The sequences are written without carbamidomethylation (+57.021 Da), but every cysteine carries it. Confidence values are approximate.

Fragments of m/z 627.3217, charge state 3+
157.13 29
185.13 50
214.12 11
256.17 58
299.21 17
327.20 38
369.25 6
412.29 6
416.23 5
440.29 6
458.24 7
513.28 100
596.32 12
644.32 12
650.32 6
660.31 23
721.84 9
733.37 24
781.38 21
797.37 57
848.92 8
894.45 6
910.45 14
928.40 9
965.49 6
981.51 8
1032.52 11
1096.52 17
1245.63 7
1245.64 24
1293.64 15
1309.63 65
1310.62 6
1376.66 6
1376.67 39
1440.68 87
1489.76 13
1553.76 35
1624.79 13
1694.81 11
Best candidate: LAAAIMGGVDAIHM[Oxidation]PPGSR (prob. 0.99)
PTMs: oxidation on M14; Elemental formula: C80H134N24O24S2; Precursor error: -0.6 ppm; Matched intensity: 84%; Backbone bonds with an ion: 11 of 18; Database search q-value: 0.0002
Ion assignments: 157.13 a2+; 185.13 b2+; 214.12 int AAA; 256.17 b3+; 299.21 a4+; 327.20 b4+; 412.29 a5+; 416.23 y4+; 440.29 b5+; 513.28 y5+; 596.32 y6-CH4SO+; 660.31 y6+; 733.37 y7-CH4SO+; 797.37 y7+; 910.45 y8+; 1032.52 y10-CH4SO+; 1096.52 y10+; 1245.64 y13-CH4SO+; 1309.63 y13+; 1376.67 y14-CH4SO+; 1440.68 y14+; 1489.76 y15-CH4SO+; 1553.76 y15+; 1624.79 y16+

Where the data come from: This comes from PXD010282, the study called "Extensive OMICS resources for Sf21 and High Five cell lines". Organisms in this study: Spodoptera frugiperda and Trichoplusia ni. Protease: trypsin. Charge deconvolution was applied to those fragments whose charge was readable.